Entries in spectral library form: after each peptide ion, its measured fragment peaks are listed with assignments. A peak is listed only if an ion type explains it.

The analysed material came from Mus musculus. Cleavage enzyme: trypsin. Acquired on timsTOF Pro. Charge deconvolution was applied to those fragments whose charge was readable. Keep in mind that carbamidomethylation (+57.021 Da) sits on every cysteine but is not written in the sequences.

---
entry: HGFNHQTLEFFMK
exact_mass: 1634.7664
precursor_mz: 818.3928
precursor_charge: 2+
mz_array: [572.288, 590.790, 647.810, 679.806, 701.339, 741.339, 749.867, 809.873, 1064.494, 1180.592, 1183.559, 1211.562]
intensity_array: [3228, 1392, 932, 2069, 1147, 1360, 1609, 1844, 6357, 2223, 1985, 10000]
ion: ["y(4)", "y(9)++", "y(10)++", "b(11)++", "y(5)", "y(12)-NH3++", "y(12)++", "parent-NH3++", "b(9)", "y(9)", "a(10)", "b(10)"]
Match probability: 0.99